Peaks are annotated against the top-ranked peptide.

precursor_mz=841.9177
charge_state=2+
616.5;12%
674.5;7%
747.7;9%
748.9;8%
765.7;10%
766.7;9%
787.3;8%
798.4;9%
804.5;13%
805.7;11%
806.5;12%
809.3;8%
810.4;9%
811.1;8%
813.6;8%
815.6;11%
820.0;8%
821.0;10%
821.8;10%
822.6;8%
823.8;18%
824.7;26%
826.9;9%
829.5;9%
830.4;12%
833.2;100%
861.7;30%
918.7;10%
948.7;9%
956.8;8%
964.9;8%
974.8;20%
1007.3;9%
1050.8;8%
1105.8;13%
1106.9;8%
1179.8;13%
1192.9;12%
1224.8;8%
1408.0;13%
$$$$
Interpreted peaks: [(616.5, "y6"), (747.7, "y7"), (804.5, "b7-H2O"), (833.2, "prec-H2O^2+"), (861.7, "y8"), (918.7, "b8-H2O"), (956.8, "y9-H2O"), (974.8, "y9"), (1050.8, "b9-NH3"), (1105.8, "y10"), (1106.9, "y10 M+1"), (1192.9, "y11"), (1408.0, "y13")]
Likeliest peptide: QFSQSMINMGAIEVK
Probability correct: 0.99
PTMs: none; Chemical formula: C72H119N19O23S2; Theoretical neutral mass: 1681.8168 Da; Cleavages seen: 7 of 14; Observed mass: 1681.821 Da

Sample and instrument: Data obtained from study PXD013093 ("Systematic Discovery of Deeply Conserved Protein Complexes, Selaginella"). Taxonomy: Selaginella moellendorffii. Experimental condition: run type: fraction series; material: green tissue; extract: native protein extract, size exclusion chromatography; fraction: SEC fraction 20. The peptides come from proteins digested with trypsin. Spectra were acquired on Orbitrap Fusion Lumos. Fragment m/z values are accurate only to about 0.5.